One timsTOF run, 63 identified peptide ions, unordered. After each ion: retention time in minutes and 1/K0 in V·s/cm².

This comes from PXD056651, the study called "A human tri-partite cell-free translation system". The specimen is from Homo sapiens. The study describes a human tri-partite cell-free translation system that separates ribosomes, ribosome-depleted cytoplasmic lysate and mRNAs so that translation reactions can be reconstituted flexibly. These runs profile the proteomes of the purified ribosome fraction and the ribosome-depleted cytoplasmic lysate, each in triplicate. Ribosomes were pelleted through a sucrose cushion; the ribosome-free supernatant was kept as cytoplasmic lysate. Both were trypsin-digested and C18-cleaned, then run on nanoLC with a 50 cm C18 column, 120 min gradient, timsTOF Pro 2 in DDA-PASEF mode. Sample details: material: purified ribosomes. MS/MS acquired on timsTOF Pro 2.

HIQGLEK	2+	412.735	12.3	0.791
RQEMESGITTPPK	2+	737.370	25.6	1.021
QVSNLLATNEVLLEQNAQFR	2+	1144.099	91.9	1.245
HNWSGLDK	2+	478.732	19.6	0.778
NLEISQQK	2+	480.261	21.3	0.809
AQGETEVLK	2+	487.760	20.4	0.832
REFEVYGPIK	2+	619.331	47.3	0.923
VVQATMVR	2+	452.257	26.1	0.790
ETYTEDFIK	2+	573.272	53.2	0.896
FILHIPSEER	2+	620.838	62.0	0.964
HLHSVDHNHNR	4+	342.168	3.2	0.686
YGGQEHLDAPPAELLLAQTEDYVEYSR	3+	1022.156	103.5	1.040
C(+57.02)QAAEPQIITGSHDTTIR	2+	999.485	45.7	1.167
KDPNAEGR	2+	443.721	2.3	0.763
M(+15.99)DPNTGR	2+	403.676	8.7	0.714
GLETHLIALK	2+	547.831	56.7	0.887
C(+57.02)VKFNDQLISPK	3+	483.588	44.1	0.811
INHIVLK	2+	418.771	23.8	0.766
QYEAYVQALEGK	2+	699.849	63.3	0.971
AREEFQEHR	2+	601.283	9.0	0.883
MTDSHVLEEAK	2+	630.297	23.7	0.954
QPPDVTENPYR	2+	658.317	34.4	0.912
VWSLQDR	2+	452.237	42.0	0.795
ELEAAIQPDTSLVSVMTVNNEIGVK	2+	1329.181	103.8	1.315
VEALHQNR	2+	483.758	9.3	0.796
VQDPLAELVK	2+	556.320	77.5	0.885
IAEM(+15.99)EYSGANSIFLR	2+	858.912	70.0	1.078
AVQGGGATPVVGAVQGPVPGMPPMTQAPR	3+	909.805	84.4	1.101
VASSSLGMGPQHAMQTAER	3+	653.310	40.0	0.846
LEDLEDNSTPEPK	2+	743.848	36.9	0.986
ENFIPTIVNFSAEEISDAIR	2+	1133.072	105.0	1.249
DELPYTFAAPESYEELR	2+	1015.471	89.9	1.151
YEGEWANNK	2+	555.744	21.2	0.873
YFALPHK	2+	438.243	36.8	0.806
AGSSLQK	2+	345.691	7.8	0.704
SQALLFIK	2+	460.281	69.1	0.804
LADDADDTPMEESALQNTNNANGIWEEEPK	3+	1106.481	78.3	1.069
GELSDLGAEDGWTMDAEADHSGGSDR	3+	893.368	67.9	0.964
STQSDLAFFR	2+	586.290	65.6	0.891
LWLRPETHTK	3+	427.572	28.3	0.731
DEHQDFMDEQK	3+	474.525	24.6	0.729
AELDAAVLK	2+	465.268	49.6	0.815
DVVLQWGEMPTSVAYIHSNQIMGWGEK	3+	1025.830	103.9	1.081
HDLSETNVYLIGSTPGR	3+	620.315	62.5	0.916
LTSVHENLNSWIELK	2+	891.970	73.7	1.134
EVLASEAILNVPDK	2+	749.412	74.7	1.027
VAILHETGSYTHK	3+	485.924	26.2	0.779
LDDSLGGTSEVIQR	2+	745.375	53.0	1.013
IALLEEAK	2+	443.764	50.9	0.792
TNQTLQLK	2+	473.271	26.6	0.808
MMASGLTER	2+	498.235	31.0	0.827
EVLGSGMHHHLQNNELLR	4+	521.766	38.6	0.815
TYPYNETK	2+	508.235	17.8	0.848
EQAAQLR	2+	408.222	12.0	0.764
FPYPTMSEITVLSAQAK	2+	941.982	95.4	1.142
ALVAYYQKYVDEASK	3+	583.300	63.1	0.828
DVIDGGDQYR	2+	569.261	32.0	0.885
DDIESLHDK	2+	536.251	19.9	0.846
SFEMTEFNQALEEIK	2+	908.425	95.2	1.065
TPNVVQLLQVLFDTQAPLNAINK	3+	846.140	106.2	0.945
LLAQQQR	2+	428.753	14.0	0.762
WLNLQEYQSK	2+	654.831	37.4	0.957
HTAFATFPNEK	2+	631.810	37.6	0.925